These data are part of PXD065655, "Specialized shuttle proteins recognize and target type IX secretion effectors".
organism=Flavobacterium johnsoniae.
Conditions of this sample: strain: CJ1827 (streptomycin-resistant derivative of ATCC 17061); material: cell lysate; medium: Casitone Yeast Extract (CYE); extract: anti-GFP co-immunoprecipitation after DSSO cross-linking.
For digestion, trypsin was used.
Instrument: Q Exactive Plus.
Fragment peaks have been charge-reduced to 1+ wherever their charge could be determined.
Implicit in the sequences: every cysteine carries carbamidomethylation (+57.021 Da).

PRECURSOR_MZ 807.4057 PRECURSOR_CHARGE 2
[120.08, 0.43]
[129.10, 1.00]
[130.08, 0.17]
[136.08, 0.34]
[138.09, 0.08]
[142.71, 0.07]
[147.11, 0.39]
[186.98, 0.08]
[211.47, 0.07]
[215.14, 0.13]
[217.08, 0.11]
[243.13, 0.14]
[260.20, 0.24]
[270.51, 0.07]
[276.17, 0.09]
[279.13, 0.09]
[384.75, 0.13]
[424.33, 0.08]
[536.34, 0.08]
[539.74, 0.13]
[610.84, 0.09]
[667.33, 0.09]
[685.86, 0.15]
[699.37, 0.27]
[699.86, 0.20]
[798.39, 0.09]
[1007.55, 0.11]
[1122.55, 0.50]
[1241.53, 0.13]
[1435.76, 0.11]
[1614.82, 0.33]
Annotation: 147.11 = y1, 260.20 = y2, 536.34 = y4, 1007.55 = y8, 1122.55 = y9, 699.37 = y11²⁺, 217.08 = b2, 539.74 = b9²⁺, 1241.53 = b10, 129.10 = y1-H2O, 130.08 = y1-NH3, 798.39 = prec-H2O²⁺, 215.14 = int IE-CO, 243.13 = int IE, 276.17 = int FK, 120.08 = imm F, 136.08 = imm Y
Possible sequences:
  TDFKDDNIEYILK	0.99
Molecular formula: C73H112N16O25; Calculated monoisotopic mass: 1612.7985 Da; Precursor error: -1.0 ppm; Explained intensity: 72%; Backbone bonds with an ion: 7 of 12; Protein match: Outer membrane protein assembly factor BamB, contains PQQ-like beta-propeller repeat (SAMN05444388_10182, A0A1M6RVF6); Taxon: Flavobacterium johnsoniae; Neutral mass: 1612.797 Da